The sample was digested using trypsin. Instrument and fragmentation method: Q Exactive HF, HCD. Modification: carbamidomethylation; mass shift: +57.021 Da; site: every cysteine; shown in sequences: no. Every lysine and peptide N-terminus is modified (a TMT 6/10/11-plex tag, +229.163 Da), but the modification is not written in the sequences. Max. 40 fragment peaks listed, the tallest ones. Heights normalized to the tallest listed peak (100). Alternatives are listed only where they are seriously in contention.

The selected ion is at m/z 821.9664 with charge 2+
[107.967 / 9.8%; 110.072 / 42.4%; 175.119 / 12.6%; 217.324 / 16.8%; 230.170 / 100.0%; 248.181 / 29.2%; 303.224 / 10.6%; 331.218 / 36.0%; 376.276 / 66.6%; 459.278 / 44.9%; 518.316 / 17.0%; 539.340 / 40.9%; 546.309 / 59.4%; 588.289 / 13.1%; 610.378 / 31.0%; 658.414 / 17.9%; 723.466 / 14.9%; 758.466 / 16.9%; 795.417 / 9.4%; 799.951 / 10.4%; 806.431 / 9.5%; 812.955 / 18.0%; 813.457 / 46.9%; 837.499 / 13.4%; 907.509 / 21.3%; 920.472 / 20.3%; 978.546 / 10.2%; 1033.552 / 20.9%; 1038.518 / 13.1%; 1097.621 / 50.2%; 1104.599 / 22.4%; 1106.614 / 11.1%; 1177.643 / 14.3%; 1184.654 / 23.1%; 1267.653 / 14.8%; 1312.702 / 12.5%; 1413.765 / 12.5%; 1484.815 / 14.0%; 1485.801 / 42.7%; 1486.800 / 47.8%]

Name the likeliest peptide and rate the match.
  TQSPYNLAYK 0.99

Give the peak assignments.
tag ion at 230.17; a1 at 303.22; b1 at 331.22; y1 at 376.28; b2 at 459.28; a3 at 518.32; y2 at 539.34; b3 at 546.31; y3 at 610.38; y4 at 723.47; b5 at 806.43; parent-H2O^2 at 812.96; parent-NH3^2 at 813.46; y5 at 837.50; b6 at 920.47; b7 at 1033.55; y7 at 1097.62; b8 at 1104.60; y8 at 1184.65; b9 at 1267.65; y9 at 1312.70

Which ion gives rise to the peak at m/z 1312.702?
m/z 1312.702 = y9; the last 9 residues (QSPYNLAYK), charge 1+.

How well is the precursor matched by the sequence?
Theory gives m/z 821.9639; the error is then +3.1 ppm.